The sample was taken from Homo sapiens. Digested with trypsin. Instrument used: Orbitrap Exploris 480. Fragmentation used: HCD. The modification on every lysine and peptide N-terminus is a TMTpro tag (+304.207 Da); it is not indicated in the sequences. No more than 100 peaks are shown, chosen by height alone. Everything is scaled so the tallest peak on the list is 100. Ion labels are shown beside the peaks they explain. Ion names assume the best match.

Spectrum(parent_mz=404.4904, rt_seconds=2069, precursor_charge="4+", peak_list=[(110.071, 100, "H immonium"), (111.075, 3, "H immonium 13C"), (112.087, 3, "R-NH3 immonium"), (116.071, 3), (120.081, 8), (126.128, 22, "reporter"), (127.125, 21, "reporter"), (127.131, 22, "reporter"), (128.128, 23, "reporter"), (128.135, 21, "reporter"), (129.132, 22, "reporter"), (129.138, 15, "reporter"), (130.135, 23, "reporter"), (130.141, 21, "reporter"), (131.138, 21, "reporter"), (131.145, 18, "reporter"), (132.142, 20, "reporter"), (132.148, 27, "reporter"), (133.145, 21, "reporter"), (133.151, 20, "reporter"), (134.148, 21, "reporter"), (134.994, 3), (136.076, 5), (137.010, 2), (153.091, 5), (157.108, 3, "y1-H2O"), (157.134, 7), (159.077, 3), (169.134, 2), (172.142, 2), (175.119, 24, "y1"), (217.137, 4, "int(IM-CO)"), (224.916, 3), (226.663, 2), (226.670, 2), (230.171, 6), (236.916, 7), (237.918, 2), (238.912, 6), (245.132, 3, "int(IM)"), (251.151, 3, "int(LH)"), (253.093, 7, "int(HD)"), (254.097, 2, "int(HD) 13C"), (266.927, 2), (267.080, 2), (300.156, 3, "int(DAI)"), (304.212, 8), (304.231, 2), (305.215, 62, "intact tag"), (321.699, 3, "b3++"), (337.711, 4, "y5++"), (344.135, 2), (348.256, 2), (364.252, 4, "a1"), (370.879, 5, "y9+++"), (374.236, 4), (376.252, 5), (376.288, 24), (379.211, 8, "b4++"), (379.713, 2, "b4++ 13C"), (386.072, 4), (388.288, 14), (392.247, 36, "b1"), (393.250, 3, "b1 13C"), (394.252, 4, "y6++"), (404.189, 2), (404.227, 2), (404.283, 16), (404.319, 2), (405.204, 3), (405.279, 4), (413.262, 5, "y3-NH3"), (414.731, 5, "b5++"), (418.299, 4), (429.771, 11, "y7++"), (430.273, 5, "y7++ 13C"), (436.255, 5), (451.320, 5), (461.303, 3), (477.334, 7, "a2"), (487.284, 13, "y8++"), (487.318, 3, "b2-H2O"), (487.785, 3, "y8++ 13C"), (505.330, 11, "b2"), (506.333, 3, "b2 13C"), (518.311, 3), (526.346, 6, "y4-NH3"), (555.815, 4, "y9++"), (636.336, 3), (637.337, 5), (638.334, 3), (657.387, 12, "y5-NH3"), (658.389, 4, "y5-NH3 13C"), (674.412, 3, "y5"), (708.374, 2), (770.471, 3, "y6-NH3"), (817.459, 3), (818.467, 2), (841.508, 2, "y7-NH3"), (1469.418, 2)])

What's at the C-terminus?
Arginine, symbol R.

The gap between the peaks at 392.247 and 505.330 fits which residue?
Observed 113.083, residue mass 113.084, matched to leucine or isoleucine (L/I).

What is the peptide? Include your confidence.
SLHDAIMIVRR - near certain, 99%

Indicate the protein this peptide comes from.
T-complex protein 1 subunit eta (CCT7, Q99832), residues 388 to 398.